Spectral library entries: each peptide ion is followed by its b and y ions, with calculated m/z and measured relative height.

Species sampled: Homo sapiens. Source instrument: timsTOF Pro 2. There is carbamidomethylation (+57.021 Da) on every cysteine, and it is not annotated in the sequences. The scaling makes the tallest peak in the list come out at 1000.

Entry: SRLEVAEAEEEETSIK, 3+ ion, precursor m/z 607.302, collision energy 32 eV
448.277 : 838 "y4", 577.319 : 1000 "y5", 585.336 : 409 "b5", 656.373 : 312 "b6", 706.362 : 773 "y6", 732.341 : 688 "y13(2+)", 835.404 : 721 "y7", 856.452 : 422 "b8"
964.447 : 708 "y8", 1114.537 : 597 "b10"

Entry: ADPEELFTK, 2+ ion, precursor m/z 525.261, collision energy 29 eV
248.160 : 553 "y2", 395.229 : 473 "y3", 508.313 : 578 "y4", 637.356 : 536 "y5", 655.293 : 451 "b6", 766.398 : 1000 "y6", 802.362 : 384 "b7", 863.451 : 506 "y7"
978.478 : 422 "y8"

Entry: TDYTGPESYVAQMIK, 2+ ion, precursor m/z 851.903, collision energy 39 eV
481.193 : 738 "b4", 590.333 : 977 "y5", 635.267 : 861 "b6", 689.401 : 1000 "y6", 852.465 : 454 "y7", 1068.539 : 354 "y9", 1165.592 : 508 "y10", 1222.614 : 723 "y11"

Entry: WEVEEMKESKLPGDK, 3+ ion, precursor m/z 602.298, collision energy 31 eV
316.129 : 562 "b2", 319.161 : 476 "y3", 415.198 : 381 "b3", 416.214 : 571 "y4", 501.285 : 362 "y9(2+)", 529.298 : 291 "y5", 566.805 : 1000 "y10(2+)", 631.326 : 633 "y11(2+)"
695.340 : 729 "b11(2+)", 695.848 : 948 "y12(2+)", 744.425 : 776 "y7", 745.382 : 872 "y13(2+)", 772.377 : 619 "b13(2+)", 809.903 : 771 "y14(2+)", 829.890 : 510 "b14(2+)", 873.468 : 452 "y8"
1001.563 : 533 "y9"

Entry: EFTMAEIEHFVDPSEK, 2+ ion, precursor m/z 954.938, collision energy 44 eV
378.166 : 1000 "b3", 460.240 : 683 "y4", 575.267 : 542 "y5", 580.244 : 469 "b5", 674.336 : 579 "y6", 709.286 : 890 "b6", 821.404 : 390 "y7", 822.370 : 348 "b7"
1087.505 : 415 "y9", 1088.472 : 549 "b9", 1235.540 : 433 "b10", 1329.632 : 634 "y11", 1400.669 : 244 "y12", 1449.635 : 463 "b12"

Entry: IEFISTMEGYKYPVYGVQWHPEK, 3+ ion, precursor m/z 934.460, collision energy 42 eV
243.134 : 529 "b2", 373.208 : 650 "y3", 390.202 : 1000 "b3", 462.240 : 571 "y7(2+)", 503.286 : 292 "b4", 510.267 : 292 "y4", 572.283 : 646 "y9(2+)", 590.318 : 267 "b5"
670.343 : 717 "y11(2+)", 691.366 : 179 "b6", 696.346 : 429 "y5", 780.376 : 567 "b13(2+)", 822.407 : 246 "b7", 824.405 : 429 "y6", 829.910 : 504 "b14(2+)", 923.473 : 600 "y7"
980.495 : 242 "y8", 989.487 : 467 "b17(2+)", 990.486 : 363 "y16(2+)", 1056.006 : 567 "y17(2+)", 1106.530 : 525 "y18(2+)", 1143.558 : 188 "y9", 1146.556 : 521 "b19(2+)", 1150.046 : 413 "y19(2+)"
1171.534 : 267 "b10", 1206.588 : 542 "y20(2+)", 1280.122 : 525 "y21(2+)", 1299.629 : 192 "b11", 1339.679 : 504 "y11", 1344.644 : 208 "y22(2+)", 1502.743 : 200 "y12", 1658.813 : 267 "b14"

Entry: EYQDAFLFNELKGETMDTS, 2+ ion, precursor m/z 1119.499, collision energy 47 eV
293.113 : 947 "b2", 421.172 : 808 "b3", 453.165 : 556 "y4", 536.199 : 556 "b4", 554.213 : 397 "y5", 607.236 : 1000 "b5", 740.277 : 464 "y7", 754.304 : 589 "b6"
867.388 : 722 "b7", 981.456 : 682 "y9", 1014.457 : 338 "b8", 1110.498 : 708 "y10", 1128.500 : 152 "b9", 1224.541 : 324 "y11", 1370.626 : 477 "b11", 1371.610 : 589 "y12"
1484.694 : 60 "y13", 1498.721 : 298 "b12", 1631.762 : 517 "y14"

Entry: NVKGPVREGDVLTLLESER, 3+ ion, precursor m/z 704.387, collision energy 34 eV
342.214 : 384 "b3", 496.288 : 512 "b5", 520.236 : 668 "y4", 526.778 : 552 "b10(2+)", 576.312 : 674 "b11(2+)", 632.854 : 1000 "b12(2+)", 633.320 : 965 "y5", 746.404 : 668 "y6"
847.452 : 564 "y7", 856.963 : 599 "y15(2+)", 885.473 : 715 "y16(2+)", 949.521 : 546 "y17(2+)", 999.055 : 477 "y18(2+)", 1052.548 : 238 "b10"

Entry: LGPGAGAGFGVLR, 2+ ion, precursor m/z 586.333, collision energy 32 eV
268.166 : 377 "b3", 396.224 : 618 "b5", 453.246 : 673 "b6", 719.420 : 441 "y7", 776.441 : 1000 "y8", 904.500 : 591 "y10", 1001.553 : 750 "y11", 1058.574 : 409 "y12"

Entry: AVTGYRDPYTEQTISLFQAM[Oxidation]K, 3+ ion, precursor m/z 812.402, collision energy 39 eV
329.182 : 464 "b4", 365.185 : 382 "y3", 477.260 : 1000 "y8(2+)", 493.244 : 542 "y4", 627.293 : 461 "b11(2+)", 640.312 : 307 "y5", 648.346 : 147 "b6", 691.323 : 645 "b12(2+)"
741.847 : 365 "b13(2+)", 753.396 : 317 "y6", 763.373 : 396 "b7", 798.389 : 195 "b14(2+)", 840.428 : 536 "y7", 860.426 : 396 "b8", 953.512 : 604 "y8", 972.480 : 167 "y16(2+)"
1023.489 : 246 "b9", 1054.012 : 208 "y17(2+)", 1054.560 : 464 "y9", 1124.537 : 150 "b10", 1133.046 : 362 "y19(2+)", 1182.581 : 270 "y20(2+)", 1182.619 : 191 "y10", 1253.580 : 119 "b11"
1381.638 : 184 "b12", 1482.686 : 249 "b13"

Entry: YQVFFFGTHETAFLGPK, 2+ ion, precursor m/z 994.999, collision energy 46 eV
292.129 : 366 "b2", 301.187 : 714 "y3", 391.198 : 746 "b3", 414.271 : 491 "y4", 538.266 : 1000 "b4", 561.340 : 339 "y5", 685.334 : 196 "b5", 733.424 : 661 "y7"
832.403 : 469 "b6", 862.467 : 299 "y8", 889.424 : 268 "b7", 990.472 : 375 "b8", 999.526 : 424 "y9", 1100.573 : 362 "y10", 1157.595 : 348 "y11", 1304.663 : 295 "y12"
1451.732 : 754 "y13", 1688.811 : 317 "b14"

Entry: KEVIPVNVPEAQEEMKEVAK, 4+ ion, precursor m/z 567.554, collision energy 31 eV
446.261 : 738 "y4", 470.297 : 1000 "b4", 694.840 : 992 "y12(2+)", 717.385 : 574 "b13(2+)", 780.461 : 385 "b7", 834.439 : 795 "y7", 1091.540 : 688 "y9", 1162.577 : 451 "y10"

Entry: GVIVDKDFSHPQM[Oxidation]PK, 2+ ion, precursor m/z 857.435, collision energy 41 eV
519.260 : 673 "y4", 727.398 : 837 "b7", 753.371 : 1000 "y6", 874.467 : 623 "b8", 1098.558 : 959 "b10"